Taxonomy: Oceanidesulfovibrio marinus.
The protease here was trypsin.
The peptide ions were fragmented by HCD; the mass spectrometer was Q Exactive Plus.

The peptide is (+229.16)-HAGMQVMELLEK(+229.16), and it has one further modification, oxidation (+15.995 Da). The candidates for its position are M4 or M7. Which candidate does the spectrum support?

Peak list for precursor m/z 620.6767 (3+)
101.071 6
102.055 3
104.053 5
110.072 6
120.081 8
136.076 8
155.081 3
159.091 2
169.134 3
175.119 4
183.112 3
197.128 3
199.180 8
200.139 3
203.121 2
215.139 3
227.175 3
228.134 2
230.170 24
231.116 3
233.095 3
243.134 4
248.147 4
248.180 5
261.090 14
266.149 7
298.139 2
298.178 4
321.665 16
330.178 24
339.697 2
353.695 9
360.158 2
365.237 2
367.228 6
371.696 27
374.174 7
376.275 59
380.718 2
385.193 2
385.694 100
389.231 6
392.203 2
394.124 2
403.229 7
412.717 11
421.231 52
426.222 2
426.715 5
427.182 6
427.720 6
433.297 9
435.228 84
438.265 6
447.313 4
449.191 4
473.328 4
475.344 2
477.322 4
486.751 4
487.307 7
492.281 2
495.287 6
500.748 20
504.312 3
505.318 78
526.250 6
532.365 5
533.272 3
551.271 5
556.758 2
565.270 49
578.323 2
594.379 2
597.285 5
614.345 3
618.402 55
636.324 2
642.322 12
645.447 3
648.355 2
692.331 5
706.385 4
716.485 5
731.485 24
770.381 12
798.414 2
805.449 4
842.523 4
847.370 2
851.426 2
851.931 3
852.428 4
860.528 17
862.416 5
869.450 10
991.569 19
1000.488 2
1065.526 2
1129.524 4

Position of the modification: M4. Written out: (+229.16)-HAGM(+15.99)QVMELLEK(+229.16). With the modification on M4 there is a fit to b5++ at 385.694, b6++ at 435.228 and y6 at 991.569; with it on M7 there is not.

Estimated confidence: secure, 99%
Annotated peaks: b5++ = 385.694 | b6++ = 435.228 | y2 = 505.318 | y1 = 376.275 | y3 = 618.402 | b8++ = 565.270 | y4 = 731.485 | whole tag = 230.170 | b7++ = 500.748 | y6 = 991.569 | y5 = 860.528 | b4++ = 321.665 | int ME = 261.090 | b4 = 642.322 | b5 = 770.381 | b6 = 869.450 | int LL-CO = 199.180 | int MEL = 374.174 | y2-H2O = 487.307 | b1 = 367.228 | Imm-Q = 101.071 | b3 = 495.287 | Imm-H = 110.072 | b2 = 438.265 | b6-NH3++ = 426.715 | Imm-M = 104.053 | b5-CH4SO = 706.385 | y5-H2O = 842.523 | b6-NH3 = 852.428 | int EL = 243.134 | b3++ = 248.147 | b8 = 1129.524 | b6-CH4SO = 805.449 | int LL = 227.175 | int EL-CO = 215.139 | int VM = 231.116 | int QV-CO = 200.139 | Imm-E = 102.055 | int ME-CO = 233.095 | b7 = 1000.488 | b8-NH3++ = 556.758 | int QV = 228.134 | b8-CH4SO = 1065.526 | int VM-CO = 203.121 | b6-H2O++ = 426.222 | b4-CH4SO = 578.323 | int VME = 360.158